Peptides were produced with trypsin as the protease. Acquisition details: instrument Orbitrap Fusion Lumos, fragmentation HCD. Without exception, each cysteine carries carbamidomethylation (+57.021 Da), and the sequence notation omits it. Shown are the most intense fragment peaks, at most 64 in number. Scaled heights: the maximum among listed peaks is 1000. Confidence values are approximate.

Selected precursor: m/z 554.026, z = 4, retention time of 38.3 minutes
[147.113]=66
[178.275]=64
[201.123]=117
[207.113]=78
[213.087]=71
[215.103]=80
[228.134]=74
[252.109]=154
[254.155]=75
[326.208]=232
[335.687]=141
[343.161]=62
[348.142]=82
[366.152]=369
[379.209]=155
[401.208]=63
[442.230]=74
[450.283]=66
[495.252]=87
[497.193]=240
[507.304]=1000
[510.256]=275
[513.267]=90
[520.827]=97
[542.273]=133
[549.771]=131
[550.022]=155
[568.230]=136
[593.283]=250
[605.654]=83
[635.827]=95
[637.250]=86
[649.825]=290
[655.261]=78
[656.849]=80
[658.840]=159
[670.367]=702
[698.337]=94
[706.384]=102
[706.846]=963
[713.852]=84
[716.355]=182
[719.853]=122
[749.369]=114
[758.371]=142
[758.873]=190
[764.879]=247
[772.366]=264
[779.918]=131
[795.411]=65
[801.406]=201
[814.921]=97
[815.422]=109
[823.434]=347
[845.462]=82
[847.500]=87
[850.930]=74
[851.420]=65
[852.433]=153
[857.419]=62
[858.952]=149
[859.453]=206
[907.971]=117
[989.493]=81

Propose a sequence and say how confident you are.
HNNMASFVRQLNMYGFRK
Match confidence: near certain
Next best: none in contention

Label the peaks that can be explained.
147.11: y(1), 450.28: y(3), 507.30: y(4), 254.16: y(4)++, 670.37: y(5), 335.69: y(5)++, 801.41: y(6), 401.21: y(6)++, 656.85: y(10)++, 706.38: y(11)++, 779.92: y(12)++, 823.43: y(13)++, 858.95: y(14)++, 252.11: b(2), 366.15: b(3), 497.19: b(4), 568.23: b(5), 655.26: b(6), 593.28: b(10)++, 649.83: b(11)++, 706.85: b(12)++, 772.37: b(13)++, 814.92: y(13)-NH3++, 348.14: b(3)-H2O, 637.25: b(6)-H2O, 698.34: b(12)-NH3++, 549.77: prec-NH3++++, 228.13: int. LN, 550.02: prec-NH3++++ 13C, 815.42: y(13)-NH3++ 13C, 859.45: y(14)++ 13C

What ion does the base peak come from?
m/z 507.304, ion y(4), the last 4 residues (GFRK), charge 1+.

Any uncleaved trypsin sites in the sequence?
Uncut after R9 and R17; total 2.

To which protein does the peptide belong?
Heat shock factor protein 1 (HSF1, Q00613, Homo sapiens), residues 63 to 80; the same sequence is also encoded elsewhere (other genes: 3).

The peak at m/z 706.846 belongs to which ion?
Assignment for m/z 706.846: b(12)++, i.e. the first 12 residues (HNNMASFVRQLN), charge 2+.